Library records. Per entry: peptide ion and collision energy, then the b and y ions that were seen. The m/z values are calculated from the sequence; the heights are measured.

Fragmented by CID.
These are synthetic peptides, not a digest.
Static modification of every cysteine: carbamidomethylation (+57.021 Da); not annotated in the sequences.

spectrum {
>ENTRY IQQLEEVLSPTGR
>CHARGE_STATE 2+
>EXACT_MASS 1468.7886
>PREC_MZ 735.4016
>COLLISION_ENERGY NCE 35
Product m/z	norm. int.	Annotation
1295.684	100	b12
1238.663	115	b11
1228.653	1538	y11
1137.615	24	b10
1100.595	842	y10
1040.562	2808	b9
987.511	1426	y9
953.530	6328	b8
858.468	1239	y8
840.446	2345	b7
741.378	93	b6
729.425	1004	y7
678.859	198	y12(2+)
630.357	2935	y6
614.830	388	y11(2+)
612.335	704	b5
550.801	29	y10(2+)
517.273	10000	y5
494.259	22	y9(2+)
483.293	486	b4
430.241	5938	y4
370.208	470	b3
365.216	3	y7(2+)
333.188	53	y3
315.682	16	y6(2+)
242.150	320	b2
232.140	75	y2
}

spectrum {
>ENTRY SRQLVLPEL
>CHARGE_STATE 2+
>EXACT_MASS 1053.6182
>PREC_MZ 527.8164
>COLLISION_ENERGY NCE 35
Product m/z	norm. int.	Annotation
923.531	282	b8
811.492	166	y7
794.488	40	b7
697.436	10000	b6
683.434	14	y6
584.352	4583	b5
570.350	150	y5
485.283	254	b4
484.300	29	y8(2+)
471.281	4548	y4
462.269	2059	b8(2+)
372.199	19	b3
358.197	8857	y3
349.221	34	b6(2+)
261.145	94	y2
244.140	66	b2
243.145	107	b4(2+)
}

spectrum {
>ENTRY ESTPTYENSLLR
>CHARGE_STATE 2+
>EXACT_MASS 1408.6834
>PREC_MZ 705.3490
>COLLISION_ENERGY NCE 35
Product m/z	norm. int.	Annotation
1280.648	5	y11
1235.579	100	b11
1193.616	178	y10
1122.495	69	b10
1092.568	3403	y9
1009.411	36	b9
995.516	356	y8
922.379	46	b8
894.468	1576	y7
808.336	68	b7
731.405	2578	y6
679.293	311	b6
640.828	164	y11(2+)
602.362	1283	y5
597.312	2815	y10(2+)
546.788	10000	y9(2+)
516.230	59	b5
498.261	559	y8(2+)
488.319	536	y4
415.182	25	b4
401.287	240	y3
366.206	7	y6(2+)
318.130	170	b3
288.203	357	y2
217.082	13	b2
}

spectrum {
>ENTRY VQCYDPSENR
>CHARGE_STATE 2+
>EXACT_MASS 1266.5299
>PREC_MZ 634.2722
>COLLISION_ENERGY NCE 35
Product m/z	norm. int.	Annotation
1168.469	17	y9
1093.426	126	b9
1040.410	10000	y8
979.383	476	b8
880.380	3755	y7
850.340	111	b7
763.308	41	b6
717.316	3147	y6
666.255	3093	b5
602.289	7358	y5
584.738	1624	y9(2+)
551.228	733	b4
520.709	1262	y8(2+)
505.237	252	y4
418.204	173	y3
388.165	2070	b3
359.162	4	y6(2+)
301.648	22	y5(2+)
289.162	600	y2
228.134	1985	b2
}

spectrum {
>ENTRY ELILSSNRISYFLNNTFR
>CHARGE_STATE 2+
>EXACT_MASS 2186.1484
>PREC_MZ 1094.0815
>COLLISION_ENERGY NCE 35
Product m/z	norm. int.	Annotation
1945.029	498	y16
1865.976	878	b16
1831.945	73	y15
1764.928	1660	b15
1718.861	17	y14
1650.885	2443	b14
1631.829	140	y13
1544.797	284	y12
1536.842	3801	b13
1430.754	340	y11
1423.758	3396	b12
1276.690	3762	b11
1274.653	6582	y10
1161.569	10000	y9
1113.626	1864	b10
1074.537	5752	y8
1026.594	2930	b9
1007.026	455	b17(2+)
933.491	323	b16(2+)
916.476	2318	y15(2+)
913.510	5293	b8
911.473	4592	y7
859.934	1941	y14(2+)
816.418	2583	y13(2+)
772.902	1967	y12(2+)
764.405	4551	y6
757.409	562	b7
715.881	981	y11(2+)
712.383	390	b12(2+)
651.321	2017	y5
643.366	272	b6
637.830	193	y10(2+)
581.288	121	y9(2+)
557.317	234	b10(2+)
556.334	464	b5
537.278	1471	y4
469.302	495	b4
423.235	459	y3
356.218	753	b3
322.187	351	y2
}

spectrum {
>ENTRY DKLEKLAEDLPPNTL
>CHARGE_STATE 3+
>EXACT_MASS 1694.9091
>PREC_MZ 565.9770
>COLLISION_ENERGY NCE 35
Product m/z	norm. int.	Annotation
1155.626	289	b10
1082.573	6	y10
1042.542	129	b9
969.489	23	y9
927.515	222	b8
898.452	190	y8
798.472	735	b7
790.948	195	y14(2+)
782.914	7448	b14(2+)
769.409	270	y7
732.391	10000	b13(2+)
727.435	991	b6
726.901	2618	y13(2+)
675.369	1845	b12(2+)
670.359	1530	y12(2+)
654.382	1093	y6
626.843	3981	b11(2+)
614.351	493	b5
605.838	374	y11(2+)
578.316	8274	b10(2+)
541.298	4086	y5
486.256	1989	b4
464.261	694	b8(2+)
444.245	453	y4
399.740	636	b7(2+)
364.221	246	b6(2+)
357.213	686	b3
347.193	207	y3
244.129	657	b2
233.150	928	y2
179.110	26	b3(2+)
}

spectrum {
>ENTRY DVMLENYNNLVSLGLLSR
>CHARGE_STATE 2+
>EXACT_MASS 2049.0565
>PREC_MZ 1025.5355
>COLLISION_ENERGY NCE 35
Product m/z	norm. int.	Annotation
1875.952	111	b17
1835.968	6	y16
1788.920	434	b16
1704.928	88	y15
1675.836	407	b15
1591.844	723	y14
1562.752	239	b14
1505.730	944	b13
1462.801	1331	y13
1392.646	448	b12
1348.758	912	y12
1305.614	2939	b11
1206.546	1332	b10
1185.695	2090	y11
1093.462	320	b9
1071.652	1077	y10
979.419	219	b8
957.609	843	y9
865.376	773	b7
844.525	2729	y8
796.426	94	y14(2+)
745.457	10000	y7
702.313	220	b6
674.883	20	y12(2+)
658.425	1532	y6
588.270	360	b5
545.341	4380	y5
536.330	33	y10(2+)
488.319	687	y4
479.308	7	y9(2+)
459.227	239	b4
}

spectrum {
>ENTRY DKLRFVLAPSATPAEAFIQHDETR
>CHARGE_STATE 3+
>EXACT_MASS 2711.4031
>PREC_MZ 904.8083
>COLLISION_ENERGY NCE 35
Product m/z	norm. int.	Annotation
1814.980	71	b17
1769.845	73	y16
1672.792	20	y15
1667.911	173	b16
1596.874	237	b15
1585.760	31	y14
1514.723	176	y13
1467.832	296	b14
1413.676	4644	y12
1396.795	250	b13
1316.623	941	y11
1299.742	3103	b12
1245.586	1313	y10
1235.148	454	y22(2+)
1219.129	4775	b22(2+)
1198.694	1328	b11
1178.606	195	y21(2+)
1127.657	316	b10
1116.543	3208	y9
1100.555	542	y20(2+)
1097.094	966	b20(2+)
1045.506	3787	y8
1040.625	244	b9
1028.565	1993	b19(2+)
977.487	234	y18(2+)
964.536	1445	b18(2+)
943.572	4707	b8
920.945	313	y17(2+)
907.994	68	b17(2+)
898.438	2462	y7
885.426	4028	y16(2+)
872.535	3494	b7
836.900	383	y15(2+)
834.459	2468	b16(2+)
798.941	699	b15(2+)
793.384	431	y14(2+)
785.354	5093	y6
759.451	1226	b6
757.865	994	y13(2+)
734.420	1082	b14(2+)
707.341	10000	y12(2+)
698.901	1498	b13(2+)
660.383	324	b5
657.295	4883	y5
650.375	2375	b12(2+)
623.297	707	y10(2+)
599.851	612	b11(2+)
564.332	727	b10(2+)
558.775	1107	y9(2+)
523.257	878	y8(2+)
520.236	1692	y4
513.314	572	b4
472.290	192	b8(2+)
449.723	245	y7(2+)
405.209	1364	y3
393.180	92	y6(2+)
380.229	89	b6(2+)
357.213	408	b3
329.151	175	y5(2+)
276.167	1600	y2
}

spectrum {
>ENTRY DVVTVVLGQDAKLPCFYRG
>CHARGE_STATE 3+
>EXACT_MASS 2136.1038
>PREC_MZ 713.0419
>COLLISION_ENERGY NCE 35
Product m/z	norm. int.	Annotation
1338.763	1552	b13
1226.599	1192	y10
1225.679	2050	b12
1111.572	78	y9
1097.584	1134	b11
1040.535	205	y8
1031.543	30	b18(2+)
1026.547	223	b10
1011.546	101	y18(2+)
962.011	7246	y17(2+)
953.493	505	b17(2+)
912.477	9438	y16(2+)
912.440	9438	y7
911.520	313	b9
871.961	175	b16(2+)
861.953	2971	y15(2+)
812.419	9038	y14(2+)
799.356	10000	y6
798.427	158	b15(2+)
783.461	566	b8
762.885	3723	y13(2+)
726.440	1808	b7
718.411	42	b14(2+)
706.343	3916	y12(2+)
702.303	969	y5
677.832	2091	y11(2+)
669.885	2137	b13(2+)
613.803	7979	y10(2+)
613.356	7979	b6
613.343	7979	b12(2+)
556.289	1218	y9(2+)
542.272	770	y4
520.771	850	y8(2+)
514.287	906	b5
456.723	904	y7(2+)
415.219	369	b4
400.181	4580	y6(2+)
395.204	1073	y3
314.171	542	b3
232.140	86	y2
215.103	487	b2
}